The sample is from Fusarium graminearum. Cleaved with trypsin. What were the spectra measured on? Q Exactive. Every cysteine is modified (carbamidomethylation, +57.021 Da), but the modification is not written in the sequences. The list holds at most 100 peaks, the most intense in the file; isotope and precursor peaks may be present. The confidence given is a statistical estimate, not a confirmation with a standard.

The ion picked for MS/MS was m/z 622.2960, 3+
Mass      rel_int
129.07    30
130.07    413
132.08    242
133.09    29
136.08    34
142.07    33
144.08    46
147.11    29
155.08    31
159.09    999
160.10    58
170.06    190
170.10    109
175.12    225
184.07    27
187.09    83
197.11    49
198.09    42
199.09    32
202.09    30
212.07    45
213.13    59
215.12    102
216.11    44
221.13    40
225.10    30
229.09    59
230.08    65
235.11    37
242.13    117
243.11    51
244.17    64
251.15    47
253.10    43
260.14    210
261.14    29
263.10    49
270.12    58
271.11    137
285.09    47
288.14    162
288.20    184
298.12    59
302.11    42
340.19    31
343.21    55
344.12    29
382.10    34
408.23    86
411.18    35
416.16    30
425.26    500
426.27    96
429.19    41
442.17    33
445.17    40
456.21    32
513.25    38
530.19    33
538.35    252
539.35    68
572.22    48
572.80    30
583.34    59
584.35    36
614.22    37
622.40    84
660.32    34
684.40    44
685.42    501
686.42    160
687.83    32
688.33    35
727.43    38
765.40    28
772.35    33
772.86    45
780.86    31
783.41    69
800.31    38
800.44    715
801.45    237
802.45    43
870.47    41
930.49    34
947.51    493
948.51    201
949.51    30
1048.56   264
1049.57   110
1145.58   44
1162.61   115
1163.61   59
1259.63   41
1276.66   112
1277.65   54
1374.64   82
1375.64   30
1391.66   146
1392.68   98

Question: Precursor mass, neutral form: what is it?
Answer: First m/z − 1.00728, then × 3: 1863.866 Da.

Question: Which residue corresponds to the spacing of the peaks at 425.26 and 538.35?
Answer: Subtraction gives 113.09, which matches the residue mass of leucine or isoleucine (L/I) (113.08).

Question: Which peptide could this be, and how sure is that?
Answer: WTWDNNTFDFIHIR (confidence 99%)

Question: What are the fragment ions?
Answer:
* 175.12 = y1
* 288.20 = y2
* 425.26 = y3
* 213.13 = y3 2+
* 538.35 = y4
* 685.42 = y5
* 343.21 = y5 2+
* 800.44 = y6
* 947.51 = y7
* 1048.56 = y8
* 1162.61 = y9
* 1391.66 = y11
* 288.14 = b2
* 408.23 = y3-NH3
* 783.41 = y6-NH3
* 930.49 = y7-NH3
* 1145.58 = y9-NH3
* 572.80 = y9-H2O 2+
* 1259.63 = y10-NH3
* 1374.64 = y11-NH3
* 687.83 = y11-NH3 2+
* 270.12 = b2-H2O
* 456.21 = b3-H2O
* 800.31 = b6-NH3
* 260.14 = a2
* 229.09 = int. NN
* 230.08 = int. DN
* 235.11 = int. FD-CO
* 251.15 = int. IH
* 263.10 = int. FD
* 302.11 = int. WD
* 344.12 = int. DNN
* 416.16 = int. WDN
* 445.17 = int. DNNT
* 513.25 = int. DFIH
* 159.09 = imm(W)
* 160.10 = imm(W) iso1
* 261.14 = a2 iso1
* 426.27 = y3 iso1
* 539.35 = y4 iso1
* 686.42 = y5 iso1
* 688.33 = y11-NH3 2+ iso1
* 801.45 = y6 iso1
* 802.45 = y6 iso2
* 948.51 = y7 iso1
* 949.51 = y7 iso2
* 1049.57 = y8 iso1
* 1163.61 = y9 iso1
* 1375.64 = y11-NH3 iso1
* 1392.68 = y11 iso1

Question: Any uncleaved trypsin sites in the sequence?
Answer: Zero.

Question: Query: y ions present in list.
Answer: y1, y2, y3, y4, y5, y6, y7, y8, y9 and y11.